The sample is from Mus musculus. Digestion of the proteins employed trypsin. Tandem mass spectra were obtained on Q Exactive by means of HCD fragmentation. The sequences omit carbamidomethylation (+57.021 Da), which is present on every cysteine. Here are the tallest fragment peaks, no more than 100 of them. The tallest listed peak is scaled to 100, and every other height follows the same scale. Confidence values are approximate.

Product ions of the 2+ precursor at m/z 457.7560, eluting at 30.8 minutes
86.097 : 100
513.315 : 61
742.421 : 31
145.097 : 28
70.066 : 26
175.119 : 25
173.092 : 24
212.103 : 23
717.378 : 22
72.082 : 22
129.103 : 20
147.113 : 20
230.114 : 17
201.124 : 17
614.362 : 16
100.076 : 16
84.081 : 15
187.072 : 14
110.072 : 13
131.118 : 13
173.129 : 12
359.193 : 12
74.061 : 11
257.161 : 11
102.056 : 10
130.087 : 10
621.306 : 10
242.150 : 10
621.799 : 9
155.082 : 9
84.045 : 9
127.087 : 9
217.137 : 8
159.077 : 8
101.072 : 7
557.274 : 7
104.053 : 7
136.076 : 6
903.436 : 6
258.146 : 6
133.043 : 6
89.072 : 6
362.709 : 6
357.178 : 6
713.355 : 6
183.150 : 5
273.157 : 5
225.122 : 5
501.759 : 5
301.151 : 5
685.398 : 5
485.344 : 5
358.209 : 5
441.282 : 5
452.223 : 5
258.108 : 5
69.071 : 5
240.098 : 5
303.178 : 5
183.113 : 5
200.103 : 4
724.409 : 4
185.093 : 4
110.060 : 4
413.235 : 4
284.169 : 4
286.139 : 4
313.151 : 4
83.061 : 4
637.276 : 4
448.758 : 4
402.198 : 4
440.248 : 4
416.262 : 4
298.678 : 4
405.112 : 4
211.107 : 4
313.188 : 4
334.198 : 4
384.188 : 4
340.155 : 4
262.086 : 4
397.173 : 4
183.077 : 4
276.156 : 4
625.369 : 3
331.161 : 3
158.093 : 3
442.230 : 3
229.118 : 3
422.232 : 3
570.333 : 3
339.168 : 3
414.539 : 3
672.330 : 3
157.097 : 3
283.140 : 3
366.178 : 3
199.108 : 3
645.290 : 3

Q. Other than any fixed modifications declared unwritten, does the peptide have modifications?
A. None to report.

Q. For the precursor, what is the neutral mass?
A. The expression (m/z − 1.00728) × 2 evaluates to 913.497 Da.

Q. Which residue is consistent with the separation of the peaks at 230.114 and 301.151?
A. Subtraction gives 71.037, which matches the residue mass of alanine (A) (71.037).

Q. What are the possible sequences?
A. ATGATPIAGR
Match probability: 0.99

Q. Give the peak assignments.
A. 86.097 = imm L/I, 513.315 = y5, 742.421 = y8, 145.097 = a2, 70.066 = imm P, 175.119 = y1, 173.092 = b2, 212.103 = b3-H2O, 230.114 = b3, 614.362 = y6, 74.061 = imm T, 257.161 = y5++, 242.150 = int(IAG), 155.082 = b2-H2O, 159.077 = int(TG), 362.709 = y8-H2O++, 273.157 = a4, 301.151 = b4, 685.398 = y7, 303.178 = y3, 724.409 = y8-H2O, 413.235 = y9-H2O++, 402.198 = b5, 416.262 = y4, 298.678 = y6-H2O++, 334.198 = y7-H2O++, 384.188 = b5-H2O, 331.161 = int(TGAT), 158.093 = y1-NH3, 283.140 = b4-H2O, 199.108 = int(TP)